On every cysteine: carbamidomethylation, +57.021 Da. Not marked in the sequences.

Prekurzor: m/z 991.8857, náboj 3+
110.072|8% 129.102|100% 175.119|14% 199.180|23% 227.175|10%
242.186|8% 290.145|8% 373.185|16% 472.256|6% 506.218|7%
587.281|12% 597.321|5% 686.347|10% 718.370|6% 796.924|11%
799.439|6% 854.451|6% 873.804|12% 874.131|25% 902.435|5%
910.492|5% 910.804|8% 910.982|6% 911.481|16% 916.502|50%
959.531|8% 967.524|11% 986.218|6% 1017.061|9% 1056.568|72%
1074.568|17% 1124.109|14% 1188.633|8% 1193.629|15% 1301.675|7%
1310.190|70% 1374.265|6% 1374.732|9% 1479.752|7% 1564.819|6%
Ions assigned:
175.119	y_1 +R
290.145	y_2 +D
506.218	y_4 +SE
718.370	y_6 +LV
959.531	y_8 +QL
1056.568	y_9 +P
1193.629	y_10 +H
597.321	y_10++
1479.752	y_13 +NTA
796.924	y_14++ +L
854.451	y_15++ +D
910.982	y_16++ +L
967.524	y_17++ +I
1017.061	y_18++ +V
1074.568	y_19++ +D
1124.109	y_20++ +V
1310.190	y_23++ +PFQ
873.804	y_23+++
1374.265	y_24++ +K
916.502	y_24+++
227.175	b_2 +II
587.281	y_5-H2O
1301.675	y_23-NH3++
199.180	a_2
986.218	prec-NH3+++
242.186	internal IK
373.185	internal PFQ
472.256	internal PFQV
686.347	internal PFQVDV
110.072	imm(H)
874.131	y_23+++ M+1
Leading candidate: IIKPFQVDVILDLNTAHPQLLVSEDR
Estimated confidence: very strong
Precursor error: +0.6 ppm
Explained intensity: 75%
Bond coverage: 17 of 25
Observed mass: 2972.635 Da
Residues the ladder does not order: P4-Q6, N14-A16, Q19-L20, L21-V22, S23-E24

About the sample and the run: The sample: run type: standard. Fragmentation by HCD. Origin: chemical peptide synthesis.